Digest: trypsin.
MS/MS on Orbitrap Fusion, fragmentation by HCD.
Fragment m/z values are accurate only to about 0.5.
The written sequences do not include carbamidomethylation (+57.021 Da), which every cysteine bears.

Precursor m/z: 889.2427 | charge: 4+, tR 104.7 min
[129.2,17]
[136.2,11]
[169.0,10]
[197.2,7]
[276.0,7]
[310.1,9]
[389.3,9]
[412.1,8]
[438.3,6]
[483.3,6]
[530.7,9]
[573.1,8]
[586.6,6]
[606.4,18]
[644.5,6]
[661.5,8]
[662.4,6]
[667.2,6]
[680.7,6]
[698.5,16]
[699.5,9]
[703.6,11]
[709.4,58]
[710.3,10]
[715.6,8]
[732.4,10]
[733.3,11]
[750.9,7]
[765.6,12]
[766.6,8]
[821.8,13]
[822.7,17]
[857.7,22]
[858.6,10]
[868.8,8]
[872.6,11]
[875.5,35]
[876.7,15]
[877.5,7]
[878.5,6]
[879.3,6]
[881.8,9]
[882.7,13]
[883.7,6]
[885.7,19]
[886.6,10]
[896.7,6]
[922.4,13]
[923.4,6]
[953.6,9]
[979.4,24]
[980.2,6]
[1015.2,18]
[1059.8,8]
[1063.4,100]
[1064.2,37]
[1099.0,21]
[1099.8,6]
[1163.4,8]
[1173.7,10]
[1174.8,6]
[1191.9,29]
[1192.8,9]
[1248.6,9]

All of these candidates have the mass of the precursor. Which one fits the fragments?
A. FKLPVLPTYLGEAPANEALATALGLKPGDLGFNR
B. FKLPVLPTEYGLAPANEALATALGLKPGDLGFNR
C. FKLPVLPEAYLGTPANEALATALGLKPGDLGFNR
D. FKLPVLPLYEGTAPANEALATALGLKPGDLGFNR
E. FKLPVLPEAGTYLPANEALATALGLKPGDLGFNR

(A)
How many b and y ions match? 25 for A, 19 for B, 17 for C, 19 for D and 17 for E.

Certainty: confident
Fragment assignments: y5 (606.4); y8 (875.5); y8^2+ (438.3); y11 (1173.7); y15^2+ (765.6); y17^2+ (857.7); y18^2+ (922.4); y19^2+ (979.4); y21^2+ (1063.4); y21^3+ (709.4); y23^2+ (1163.4); y24^2+ (1191.9); y25^2+ (1248.6); b2 (276.0); b3 (389.3); b6 (698.5); b8 (896.7); b9 (1059.8); b9^2+ (530.7); b13^2+ (715.6); y22^2+ or b21^2+ (1099.0); imm. Y (136.2); b6 iso1 (699.5); y11 iso1 (1174.8)